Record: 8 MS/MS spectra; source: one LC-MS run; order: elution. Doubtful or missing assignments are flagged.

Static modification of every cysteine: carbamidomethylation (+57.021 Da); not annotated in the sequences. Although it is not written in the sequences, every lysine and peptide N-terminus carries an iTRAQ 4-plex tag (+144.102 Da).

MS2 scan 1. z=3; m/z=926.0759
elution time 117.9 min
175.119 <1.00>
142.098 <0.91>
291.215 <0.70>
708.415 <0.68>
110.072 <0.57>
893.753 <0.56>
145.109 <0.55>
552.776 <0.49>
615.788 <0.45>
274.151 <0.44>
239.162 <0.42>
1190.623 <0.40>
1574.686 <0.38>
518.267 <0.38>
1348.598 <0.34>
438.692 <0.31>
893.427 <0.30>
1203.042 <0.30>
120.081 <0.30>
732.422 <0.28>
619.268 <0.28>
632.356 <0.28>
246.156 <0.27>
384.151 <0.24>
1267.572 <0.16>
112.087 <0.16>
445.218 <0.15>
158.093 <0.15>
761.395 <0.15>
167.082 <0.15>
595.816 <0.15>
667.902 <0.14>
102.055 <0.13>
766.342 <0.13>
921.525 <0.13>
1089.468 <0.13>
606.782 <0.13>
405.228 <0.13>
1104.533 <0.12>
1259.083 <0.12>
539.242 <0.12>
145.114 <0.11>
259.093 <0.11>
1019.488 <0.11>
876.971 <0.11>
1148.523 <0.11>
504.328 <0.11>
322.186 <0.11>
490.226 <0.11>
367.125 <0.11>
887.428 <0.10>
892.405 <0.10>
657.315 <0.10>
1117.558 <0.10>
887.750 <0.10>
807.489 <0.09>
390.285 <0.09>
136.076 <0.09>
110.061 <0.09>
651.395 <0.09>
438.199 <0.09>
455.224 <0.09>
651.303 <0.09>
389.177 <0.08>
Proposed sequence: ES(+79.97)Q(+0.98)EFLRSPEAEEEEEQVMVR
Confidence: 0.80
Close rivals: none of these (confidence 0.20)
Assigned peaks:
y1+: 175.119
y3+: 405.228
y5+: 632.356
y6+: 761.395
y8+: 1019.488
y9+: 1148.523
y11+: 1348.598
y13+: 1574.686
b1+: 274.151
y1-NH3+: 158.093
b8-H3PO4+: 1104.533
b8-H3PO4++: 552.776
b19-H3PO4++: 1203.042
a1+: 246.156
precursor-H3PO4+++: 893.427
imm. E: 102.055
imm. R-NH3: 112.087
imm. F: 120.081
intact tag: 145.109

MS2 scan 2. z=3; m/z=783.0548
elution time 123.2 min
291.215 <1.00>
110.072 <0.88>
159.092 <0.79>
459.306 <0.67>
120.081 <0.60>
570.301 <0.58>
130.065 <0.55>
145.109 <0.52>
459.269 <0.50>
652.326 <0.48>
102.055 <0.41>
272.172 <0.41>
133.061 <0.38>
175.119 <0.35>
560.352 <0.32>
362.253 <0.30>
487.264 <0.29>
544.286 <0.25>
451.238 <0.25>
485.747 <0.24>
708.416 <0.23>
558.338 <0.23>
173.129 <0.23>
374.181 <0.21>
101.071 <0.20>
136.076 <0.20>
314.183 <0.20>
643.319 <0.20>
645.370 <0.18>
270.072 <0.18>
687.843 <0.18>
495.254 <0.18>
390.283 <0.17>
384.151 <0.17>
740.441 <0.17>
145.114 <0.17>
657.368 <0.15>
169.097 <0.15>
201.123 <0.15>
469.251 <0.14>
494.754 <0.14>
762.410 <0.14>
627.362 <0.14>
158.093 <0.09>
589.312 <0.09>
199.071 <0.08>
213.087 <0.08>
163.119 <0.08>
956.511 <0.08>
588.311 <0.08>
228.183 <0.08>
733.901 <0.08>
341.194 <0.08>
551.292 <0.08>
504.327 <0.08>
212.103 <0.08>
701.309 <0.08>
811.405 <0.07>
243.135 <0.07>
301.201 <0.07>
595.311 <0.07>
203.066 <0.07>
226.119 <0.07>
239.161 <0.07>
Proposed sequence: T(+79.97)RPGSFQ(+0.98)SLSDALSDTPAK
Confidence: 0.50
Close rivals: none of these (confidence 0.50)
Assigned peaks:
y1+: 291.215
y2+: 362.253
y3+: 459.306
y4+: 560.352
y6+: 762.410
b11++: 701.309
y5-H2O+: 657.368
b7-H3PO4++: 451.238
b8-H3PO4++: 494.754
b11-H3PO4++: 652.326
b12-H3PO4++: 687.843
imm. F: 120.081
intact tag: 145.109

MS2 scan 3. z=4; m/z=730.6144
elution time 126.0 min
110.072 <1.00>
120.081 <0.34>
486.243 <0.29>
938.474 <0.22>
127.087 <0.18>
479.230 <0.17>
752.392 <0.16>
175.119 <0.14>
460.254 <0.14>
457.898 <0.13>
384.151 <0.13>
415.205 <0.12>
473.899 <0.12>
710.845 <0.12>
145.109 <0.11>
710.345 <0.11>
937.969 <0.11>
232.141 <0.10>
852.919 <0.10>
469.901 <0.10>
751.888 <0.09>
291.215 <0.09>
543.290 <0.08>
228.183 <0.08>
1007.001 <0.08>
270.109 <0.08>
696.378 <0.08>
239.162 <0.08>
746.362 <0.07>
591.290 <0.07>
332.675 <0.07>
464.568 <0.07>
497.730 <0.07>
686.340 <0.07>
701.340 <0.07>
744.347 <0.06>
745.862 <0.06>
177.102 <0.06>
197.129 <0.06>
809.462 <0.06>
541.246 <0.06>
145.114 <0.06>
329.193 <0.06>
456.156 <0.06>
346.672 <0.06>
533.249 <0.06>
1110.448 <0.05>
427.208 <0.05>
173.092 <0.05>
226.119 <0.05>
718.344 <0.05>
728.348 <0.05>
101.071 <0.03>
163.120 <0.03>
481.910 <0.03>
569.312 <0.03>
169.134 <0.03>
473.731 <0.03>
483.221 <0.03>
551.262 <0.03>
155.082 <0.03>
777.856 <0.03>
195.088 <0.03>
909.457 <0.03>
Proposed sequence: SNS(+79.97)APLIHGLSDSSPVFQAEAPSARR isolated at M+1
Confidence: 0.85
Close rivals: none of these (confidence 0.15)
Chemical formula: C119[13C]3H197N37[15N]O43P; Monoisotopic mass: 2917.4205 Da; Backbone bonds with an ion: 7 of 25; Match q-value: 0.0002
Assigned peaks:
y1+: 175.119
y6++: 329.193
y14++: 751.888
y16++: 852.919
y17++: 909.457
y18++: 937.969
b1+: 232.141
b9++: 551.262
y5-NH3+: 569.312
b3-H3PO4+: 415.205
b4-H3PO4+: 486.243
b6-H3PO4+: 696.378
b7-H3PO4+: 809.462
internal PV-CO: 169.134
internal HG: 195.088
internal PV: 197.129
internal PVFQA: 543.290
imm. Q: 101.071
imm. H: 110.072
imm. F: 120.081
intact tag: 145.109
y14++ isotope: 752.392
y18++ isotope: 938.474

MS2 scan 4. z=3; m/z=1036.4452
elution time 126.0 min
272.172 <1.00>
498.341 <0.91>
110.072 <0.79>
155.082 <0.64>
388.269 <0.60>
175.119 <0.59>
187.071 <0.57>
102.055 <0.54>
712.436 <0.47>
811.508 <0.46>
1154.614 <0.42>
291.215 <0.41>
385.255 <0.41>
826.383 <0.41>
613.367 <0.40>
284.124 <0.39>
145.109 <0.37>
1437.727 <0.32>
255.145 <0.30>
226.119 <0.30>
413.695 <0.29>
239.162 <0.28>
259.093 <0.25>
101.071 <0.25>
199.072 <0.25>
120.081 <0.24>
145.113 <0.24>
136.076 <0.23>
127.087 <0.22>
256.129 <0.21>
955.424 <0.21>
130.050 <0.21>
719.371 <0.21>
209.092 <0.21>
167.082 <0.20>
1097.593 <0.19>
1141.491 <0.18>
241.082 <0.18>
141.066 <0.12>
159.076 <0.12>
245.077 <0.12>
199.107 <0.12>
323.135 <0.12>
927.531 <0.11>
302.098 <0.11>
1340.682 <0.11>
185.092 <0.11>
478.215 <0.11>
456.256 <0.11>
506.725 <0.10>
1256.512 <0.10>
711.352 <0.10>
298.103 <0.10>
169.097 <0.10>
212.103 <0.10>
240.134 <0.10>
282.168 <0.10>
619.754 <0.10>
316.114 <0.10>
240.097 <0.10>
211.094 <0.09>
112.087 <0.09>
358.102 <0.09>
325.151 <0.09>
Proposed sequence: HSTS(+79.97)ATDEGEDGEEPGEGGNDVVDLLPR isolated at M+1
Confidence: 0.30
Close rivals: HS(+79.97)TSATDEGEDGEEPGEGGNDVVDLLPR isolated at M+1 (confidence 0.30); HST(+79.97)SATDEGEDGEEPGEGGNDVVDLLPR isolated at M+1 (confidence 0.20); HSTSAT(+79.97)DEGEDGEEPGEGGNDVVDLLPR isolated at M+1 (confidence 0.10)
Assigned peaks (best match):
y1+: 175.119
y2+: 272.172
y3+: 385.255
y4+: 498.341
y5+: 613.367
y6+: 712.436
y7+: 811.508
y10+: 1097.593
y11+: 1154.614
y13+: 1340.682
y14+: 1437.727
y14++: 719.371
b1+: 282.168
y2-NH3+: 255.145
b6-H3PO4+: 711.352
b7-H3PO4+: 826.383
b7-H3PO4++: 413.695
b8-H3PO4+: 955.424
b8-H3PO4++: 478.215
b9-H3PO4++: 506.725
b10-H3PO4+: 1141.491
b11-H3PO4+: 1256.512
internal PG-CO: 127.087
internal PG: 155.082
internal EG-CO: 159.076
internal EG: 187.071
internal EE-H2O: 241.082
internal DE: 245.077
internal EE: 259.093
internal EPG: 284.124
internal EGE-H2O: 298.103
internal DEG: 302.098
internal EGE: 316.114
imm. E: 102.055
imm. H: 110.072
imm. R-NH3: 112.087
intact tag: 145.109

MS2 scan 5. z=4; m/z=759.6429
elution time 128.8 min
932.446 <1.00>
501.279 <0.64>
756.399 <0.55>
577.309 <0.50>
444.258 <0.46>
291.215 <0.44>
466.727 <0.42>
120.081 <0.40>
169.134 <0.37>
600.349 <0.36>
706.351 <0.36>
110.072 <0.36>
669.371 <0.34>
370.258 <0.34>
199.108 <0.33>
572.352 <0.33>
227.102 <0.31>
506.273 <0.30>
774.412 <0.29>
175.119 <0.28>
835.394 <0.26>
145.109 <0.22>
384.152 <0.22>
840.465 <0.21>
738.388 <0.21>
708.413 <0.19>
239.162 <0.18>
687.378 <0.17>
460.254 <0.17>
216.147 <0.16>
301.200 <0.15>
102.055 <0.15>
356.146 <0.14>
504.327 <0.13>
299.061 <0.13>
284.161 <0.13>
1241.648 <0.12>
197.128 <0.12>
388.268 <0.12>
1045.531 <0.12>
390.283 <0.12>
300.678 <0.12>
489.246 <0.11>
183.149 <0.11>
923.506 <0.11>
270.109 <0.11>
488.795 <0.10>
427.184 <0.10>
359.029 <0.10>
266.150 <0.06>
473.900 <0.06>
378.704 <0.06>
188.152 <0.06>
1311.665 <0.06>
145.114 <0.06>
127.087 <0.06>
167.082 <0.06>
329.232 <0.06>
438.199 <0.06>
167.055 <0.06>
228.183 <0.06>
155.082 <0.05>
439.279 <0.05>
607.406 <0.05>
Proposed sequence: ALN(+0.98)GVS(+79.97)SPVSSNPKSPVLPEEAPFSR
Confidence: 0.90
Chemical formula: C125[13C]6H212N33[15N]2O45P; Monoisotopic mass: 3034.5256 Da; Backbone bonds with an ion: 13 of 25
Assigned peaks:
y1+: 175.119
y4+: 506.273
y5+: 577.309
y6+: 706.351
y7+: 835.394
y8+: 932.446
y8++: 466.727
y9+: 1045.531
y11+: 1241.648
b1+: 216.147
b2+: 329.232
b3+: 444.258
b4+: 501.279
b5+: 600.349
y4-NH3+: 489.246
y12-NH3+: 1311.665
y14-H2O++: 840.465
b6-H3PO4+: 669.371
b7-H3PO4+: 756.399
a1+: 188.152
a5+: 572.352
internal PV-CO: 169.134
internal PV: 197.128
internal PE-CO: 199.108
internal PE: 227.102
internal SPV-H2O: 266.150
internal SPV: 284.161
internal PEE: 356.146
internal PK: 370.258
internal PEEA: 427.184
imm. E: 102.055
imm. F: 120.081
intact tag: 145.109

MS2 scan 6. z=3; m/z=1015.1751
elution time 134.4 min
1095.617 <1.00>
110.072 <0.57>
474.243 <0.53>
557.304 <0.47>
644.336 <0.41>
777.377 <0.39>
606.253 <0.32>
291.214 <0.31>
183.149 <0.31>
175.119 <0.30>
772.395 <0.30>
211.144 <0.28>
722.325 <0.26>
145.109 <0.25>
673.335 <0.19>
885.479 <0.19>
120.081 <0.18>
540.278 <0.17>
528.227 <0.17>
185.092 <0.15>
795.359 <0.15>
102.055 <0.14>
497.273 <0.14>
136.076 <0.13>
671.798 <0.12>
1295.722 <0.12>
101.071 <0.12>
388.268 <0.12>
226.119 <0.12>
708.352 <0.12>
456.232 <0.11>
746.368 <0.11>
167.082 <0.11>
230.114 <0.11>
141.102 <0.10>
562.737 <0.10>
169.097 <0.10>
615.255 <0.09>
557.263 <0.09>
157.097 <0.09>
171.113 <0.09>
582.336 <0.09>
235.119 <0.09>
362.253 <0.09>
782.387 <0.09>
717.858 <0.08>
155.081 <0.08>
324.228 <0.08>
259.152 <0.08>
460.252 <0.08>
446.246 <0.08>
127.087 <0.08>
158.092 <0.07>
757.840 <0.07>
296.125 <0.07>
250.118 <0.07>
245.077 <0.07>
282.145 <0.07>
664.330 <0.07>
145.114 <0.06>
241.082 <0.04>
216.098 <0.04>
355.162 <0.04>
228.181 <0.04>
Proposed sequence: NSQPHS(+79.97)PTSSLTAGASSLPLLQSPPSTR isolated at M+1
Confidence: 0.95
Chemical formula: C123[13C]3H209N37[15N]O47P; Monoisotopic mass: 3041.4941 Da; Backbone bonds with an ion: 12 of 27; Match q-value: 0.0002
Assigned peaks:
y1+: 175.119
y4+: 460.252
y5+: 557.304
y6+: 644.336
y7+: 772.395
y8+: 885.479
y10+: 1095.617
y12+: 1295.722
b1+: 259.152
b3+: 474.243
b5+: 708.352
b14++: 795.359
y1-NH3+: 158.092
y5-NH3+: 540.278
b3-H2O+: 456.232
b6-H3PO4+: 777.377
b8-H2O++: 528.227
b10-H2O++: 615.255
b11-H2O++: 671.798
b12-H2O++: 722.325
b13-H3PO4++: 717.858
b13-H2O++: 757.840
b14-H3PO4++: 746.368
a3+: 446.246
internal SP-CO: 157.097
internal SP-H2O: 167.082
internal LP-CO: 183.149
internal SP: 185.092
internal LP: 211.144
internal SQ: 216.098
internal QP: 226.119
internal TAG: 230.114
internal PH: 235.119
internal SPP: 282.145
internal LPL: 324.228
imm. Q: 101.071
imm. H: 110.072
intact tag: 145.109

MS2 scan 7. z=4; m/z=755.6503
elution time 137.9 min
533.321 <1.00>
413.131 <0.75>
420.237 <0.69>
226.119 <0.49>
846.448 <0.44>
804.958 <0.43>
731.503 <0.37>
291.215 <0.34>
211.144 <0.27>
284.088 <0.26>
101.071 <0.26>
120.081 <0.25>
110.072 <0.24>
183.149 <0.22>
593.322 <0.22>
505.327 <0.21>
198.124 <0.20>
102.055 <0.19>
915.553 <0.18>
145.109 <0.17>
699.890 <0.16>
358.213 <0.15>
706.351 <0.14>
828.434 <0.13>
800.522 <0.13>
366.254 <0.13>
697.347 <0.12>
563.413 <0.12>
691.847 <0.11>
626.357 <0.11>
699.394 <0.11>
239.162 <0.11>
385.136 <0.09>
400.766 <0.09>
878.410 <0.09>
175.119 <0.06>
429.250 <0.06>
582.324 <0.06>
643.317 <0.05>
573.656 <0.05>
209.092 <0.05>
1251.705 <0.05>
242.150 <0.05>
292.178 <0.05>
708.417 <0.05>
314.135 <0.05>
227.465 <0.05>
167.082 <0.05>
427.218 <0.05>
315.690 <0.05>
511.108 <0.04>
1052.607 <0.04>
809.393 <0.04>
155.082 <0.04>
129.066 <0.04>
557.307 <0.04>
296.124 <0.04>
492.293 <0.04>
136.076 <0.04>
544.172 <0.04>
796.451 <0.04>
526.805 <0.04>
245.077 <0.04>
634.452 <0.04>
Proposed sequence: FQLPSELQPQPLFAQHDS(+79.97)PAKK isolated at M+1
Confidence: 0.90
Close rivals: FQLPSELQ(+0.98)PQPLFAQHDS(+79.97)PAKK (confidence 0.05)
Chemical formula: C127[13C]9H213N33[15N]3O39P; Monoisotopic mass: 3017.5741 Da; Backbone bonds with an ion: 8 of 21; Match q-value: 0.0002
Assigned peaks (best match):
y1+: 291.215
y2+: 563.413
y3+: 634.452
y4+: 731.503
y4++: 366.254
b1+: 292.178
b2+: 420.237
b3+: 533.321
b6+: 846.448
y5-H3PO4+: 800.522
y5-H3PO4++: 400.766
y6-H3PO4+: 915.553
y7-H3PO4+: 1052.607
y7-H3PO4++: 526.805
y9-H3PO4+: 1251.705
y9-H3PO4++: 626.357
y10-H3PO4++: 699.890
y12-H3PO4++: 804.958
b5-H2O+: 699.394
b6-H2O+: 828.434
a3+: 505.327
internal LP-CO: 183.149
internal QP-CO: 198.124
internal LP: 211.144
internal QP: 226.119
internal QL: 242.150
internal PSE-H2O: 296.124
internal PSE: 314.135
internal PLF: 358.213
internal LPSE: 427.218
internal PLFA: 429.250
internal PLFAQ: 557.307
imm. Q: 101.071
imm. E: 102.055
imm. H: 110.072
imm. F: 120.081
intact tag: 145.109

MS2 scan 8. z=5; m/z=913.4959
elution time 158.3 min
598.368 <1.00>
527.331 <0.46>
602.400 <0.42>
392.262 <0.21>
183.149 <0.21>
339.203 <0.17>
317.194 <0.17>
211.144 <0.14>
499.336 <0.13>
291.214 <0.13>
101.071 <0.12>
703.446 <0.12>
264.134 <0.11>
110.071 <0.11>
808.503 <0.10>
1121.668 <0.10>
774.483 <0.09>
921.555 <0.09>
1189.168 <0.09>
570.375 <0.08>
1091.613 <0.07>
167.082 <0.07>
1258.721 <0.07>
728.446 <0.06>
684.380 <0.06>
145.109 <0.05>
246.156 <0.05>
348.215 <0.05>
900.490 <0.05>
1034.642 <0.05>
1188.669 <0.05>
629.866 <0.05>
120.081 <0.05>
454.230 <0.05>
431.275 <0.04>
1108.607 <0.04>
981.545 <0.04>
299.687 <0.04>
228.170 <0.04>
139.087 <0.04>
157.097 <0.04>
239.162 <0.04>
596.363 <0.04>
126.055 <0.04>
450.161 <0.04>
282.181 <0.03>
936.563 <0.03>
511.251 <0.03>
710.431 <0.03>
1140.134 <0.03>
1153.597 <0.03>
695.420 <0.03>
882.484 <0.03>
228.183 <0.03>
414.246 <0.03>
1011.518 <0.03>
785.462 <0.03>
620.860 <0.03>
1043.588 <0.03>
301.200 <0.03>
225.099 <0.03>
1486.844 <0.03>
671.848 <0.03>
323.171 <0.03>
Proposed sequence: TAPLAPLQN(+0.98)GPSLAS(+79.97)KPSSPPPPQQFVVQHSLFATPITK isolated at M+1
Confidence: 0.75
Close rivals: TAPLAPLQNGPSLASKPSS(+79.97)PPPPQQFVVQHSLFATPITK isolated at M+2 (confidence 0.05); none of these (confidence 0.20)
Assigned peaks (best match):
y1+: 291.214
y2+: 392.262
y4+: 602.400
y5+: 703.446
y6+: 774.483
y7+: 921.555
y8+: 1034.642
y9+: 1121.668
y10+: 1258.721
y10++: 629.866
y18++: 1091.613
y19++: 1140.134
y20++: 1188.669
b1+: 246.156
b2+: 317.194
b3+: 414.246
b4+: 527.331
b5+: 598.368
b6+: 695.420
b7+: 808.503
b8+: 936.563
b10+: 1108.607
y10-H2O++: 620.860
a4+: 499.336
a5+: 570.375
internal PL-CO: 183.149
internal PL: 211.144
internal HS: 225.099
internal APL: 282.181
internal PPQ: 323.171
internal PLQ: 339.203
internal PLQN(+0.98): 454.230
internal PLQN(+0.98)G: 511.251
imm. Q: 101.071
imm. H: 110.071
imm. F: 120.081
intact tag: 145.109
y20++ isotope: 1189.168

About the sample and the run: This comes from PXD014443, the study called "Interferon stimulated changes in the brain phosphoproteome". The sample was prepared from Mus musculus. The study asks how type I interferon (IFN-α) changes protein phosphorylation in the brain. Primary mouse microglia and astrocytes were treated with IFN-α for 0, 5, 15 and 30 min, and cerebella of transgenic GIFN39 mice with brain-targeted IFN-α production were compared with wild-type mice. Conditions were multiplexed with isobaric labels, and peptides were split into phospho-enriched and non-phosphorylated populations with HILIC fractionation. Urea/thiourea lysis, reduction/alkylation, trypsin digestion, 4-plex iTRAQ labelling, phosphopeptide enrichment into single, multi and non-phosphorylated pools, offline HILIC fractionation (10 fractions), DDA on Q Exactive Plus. Recorded for this sample: material: primary astrocytes; extract: singly phosphorylated peptides; fraction: 2. Cleavage enzyme: trypsin.